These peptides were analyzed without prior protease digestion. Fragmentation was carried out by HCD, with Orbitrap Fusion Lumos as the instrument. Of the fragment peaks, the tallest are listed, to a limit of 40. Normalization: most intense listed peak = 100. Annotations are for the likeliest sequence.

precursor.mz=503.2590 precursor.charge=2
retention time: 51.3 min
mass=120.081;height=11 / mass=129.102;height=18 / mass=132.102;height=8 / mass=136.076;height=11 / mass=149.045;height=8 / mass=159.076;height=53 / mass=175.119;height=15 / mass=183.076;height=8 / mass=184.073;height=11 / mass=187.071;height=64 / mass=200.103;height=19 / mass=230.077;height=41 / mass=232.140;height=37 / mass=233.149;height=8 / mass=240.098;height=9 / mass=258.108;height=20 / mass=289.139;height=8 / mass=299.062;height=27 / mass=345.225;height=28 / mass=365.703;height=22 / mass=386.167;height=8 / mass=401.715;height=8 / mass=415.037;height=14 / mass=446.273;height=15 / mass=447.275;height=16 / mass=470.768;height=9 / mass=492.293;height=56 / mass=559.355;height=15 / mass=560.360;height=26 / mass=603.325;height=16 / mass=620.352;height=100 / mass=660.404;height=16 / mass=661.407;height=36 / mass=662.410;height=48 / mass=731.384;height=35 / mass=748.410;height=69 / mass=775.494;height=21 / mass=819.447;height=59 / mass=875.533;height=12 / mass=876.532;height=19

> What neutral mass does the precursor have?
The m/z less the proton mass (1.00728), all multiplied by 2, is 1004.503 Da.

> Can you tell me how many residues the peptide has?
Its length is 9 residues.

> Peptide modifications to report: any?
No modification to report.

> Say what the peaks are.
| m/z | ion |
|---|---|
| 175.12 | y1 |
| 232.14 | y2 |
| 345.23 | y3 |
| 492.29 | y4 |
| 620.35 | y5 |
| 748.41 | y6 |
| 819.45 | y7 |
| 187.07 | b2 |
| 258.11 | b3 |
| 386.17 | b4 |
| 603.33 | y5-NH3 |
| 731.38 | y6-NH3 |
| 401.72 | y7-NH3(2+) |
| 240.10 | b3-H2O |
| 159.08 | a2 |
| 200.10 | internal-AQ |
| 120.08 | immonium F |

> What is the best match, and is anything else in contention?
DAAQQFLGR, probability 99%

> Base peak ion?
For m/z 620.352, the assignment is y5: the last 5 residues (QFLGR), charge 1+.